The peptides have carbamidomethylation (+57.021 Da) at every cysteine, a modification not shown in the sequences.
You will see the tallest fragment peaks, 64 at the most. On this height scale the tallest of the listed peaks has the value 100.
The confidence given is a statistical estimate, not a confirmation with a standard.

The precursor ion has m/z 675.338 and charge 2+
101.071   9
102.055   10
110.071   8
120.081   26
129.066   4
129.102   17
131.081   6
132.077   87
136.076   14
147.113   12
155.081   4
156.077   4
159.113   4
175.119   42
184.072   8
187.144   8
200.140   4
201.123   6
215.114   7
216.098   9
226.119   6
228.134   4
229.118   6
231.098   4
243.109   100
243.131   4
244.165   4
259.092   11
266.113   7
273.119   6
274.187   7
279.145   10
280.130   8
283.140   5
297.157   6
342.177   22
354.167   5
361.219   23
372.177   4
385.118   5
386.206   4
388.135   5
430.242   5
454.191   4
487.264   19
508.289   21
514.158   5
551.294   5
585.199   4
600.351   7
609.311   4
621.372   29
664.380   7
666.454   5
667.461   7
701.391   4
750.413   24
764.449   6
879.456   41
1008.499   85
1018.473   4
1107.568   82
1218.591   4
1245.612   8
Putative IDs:
* NQVEEELFSVR (almost certain)
Modified residues: none | Chemical formula: C58H92N16O21 | Theoretical neutral mass: 1348.6623 Da | Protein match: Plectin (PLEC, A0A8I3N0L9) | Location: 2303-2313 | Observed mass: 1348.661 Da | Residues whose order the peaks leave open: N1-Q2
Assignments: b2 = 243.109 | y8 = 1008.499 | y9 = 1107.568 | y1 = 175.119 | y7 = 879.456 | y5 = 621.372 | Imm-F = 120.081 | y6 = 750.413 | y3 = 361.219 | b3 = 342.177 | y4 = 508.289 | int(EE) = 259.092 | Imm-E = 102.055 | Imm-Q = 101.071 | a2 = 215.114 | y2 = 274.187 | int(VE-CO) = 201.123 | int(VE) = 229.118 | int(EEE) = 388.135 | int(EEL-H2O) = 354.167 | int(EEL) = 372.177 | y10-NH3 = 1218.591 | int(EE-CO) = 231.098 | y10-H2O^2+ = 609.311 | b4-NH3 = 454.191 | int(QV) = 228.134 | int(QV-CO) = 200.140

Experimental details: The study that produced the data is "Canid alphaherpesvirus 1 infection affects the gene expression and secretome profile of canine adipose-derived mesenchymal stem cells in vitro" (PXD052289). The analysed material came from Canis lupus familiaris. Conditions of this sample: material: secretome (conditioned medium) of adipose-derived mesenchymal stem cells; medium: DMEM low glucose. Digestion of the proteins employed trypsin. Data were collected on Q Exactive Plus.